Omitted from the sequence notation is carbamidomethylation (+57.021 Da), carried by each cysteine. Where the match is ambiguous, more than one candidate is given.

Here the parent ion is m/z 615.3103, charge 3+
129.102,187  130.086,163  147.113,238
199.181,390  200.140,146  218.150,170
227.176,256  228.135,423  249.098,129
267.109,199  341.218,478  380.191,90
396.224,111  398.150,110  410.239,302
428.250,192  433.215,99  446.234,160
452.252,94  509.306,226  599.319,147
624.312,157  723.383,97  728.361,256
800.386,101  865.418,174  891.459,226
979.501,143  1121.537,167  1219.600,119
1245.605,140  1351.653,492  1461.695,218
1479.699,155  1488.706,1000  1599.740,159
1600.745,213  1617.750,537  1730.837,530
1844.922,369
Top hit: ILEHMVQQHEFSFAK (almost certain, 99%)
Modified residues: none; Theoretical neutral mass: 1842.9087 Da; Matched intensity: 76%; Bonds covered: 13 of 14; Source protein: Zinc finger protein 277 (LOC113497328, A0A7E5VWC7); Observed mass: 1842.909 Da; Residues whose order the peaks leave open: none
Labelled peaks:
129.102,187[y1-18]  130.086,163[y1-17]  147.113,238[y1]
199.181,390[a2]  200.140,146[y2-18]  218.150,170[y2]
227.176,256[b2]  228.135,423[internal-VQ]  249.098,129[internal-EH-18]
267.109,199[internal-EH]  341.218,478[?]  380.191,90[internal-LEH]
396.224,111[?]  398.150,110[internal-EHM]  410.239,302[?]
428.250,192[?]  433.215,99[y7^2]  446.234,160[?]
452.252,94[y4]  509.306,226[?]  599.319,147[y5]
624.312,157[b5]  723.383,97[b6]  728.361,256[y6]
800.386,101[?]  865.418,174[y7]  891.459,226[?]
979.501,143[b8]  1121.537,167[y9]  1219.600,119[?]
1245.605,140[b10]  1351.653,492[y11]  1461.695,218[b12-18]
1479.699,155[b12]  1488.706,1000[y12]  1599.740,159[y13-18]
1600.745,213[y13-18 M+1]  1617.750,537[y13]  1730.837,530[y14]
1844.922,369[?]

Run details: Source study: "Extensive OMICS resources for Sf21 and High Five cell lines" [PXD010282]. Species listed for the study: Spodoptera frugiperda and Trichoplusia ni. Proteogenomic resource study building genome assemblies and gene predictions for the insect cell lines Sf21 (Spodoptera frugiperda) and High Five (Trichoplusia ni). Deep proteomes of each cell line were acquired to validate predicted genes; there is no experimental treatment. Sample conditions: strain: High Five; material: cells; extract: tryptic peptides, high pH reversed-phase prefractionated; method: MaxQuant Andromeda peak list, HCD FTMS. For digestion, trypsin was used. Multiply charged fragments may be listed at their singly charged m/z, since the data were charge-deconvoluted.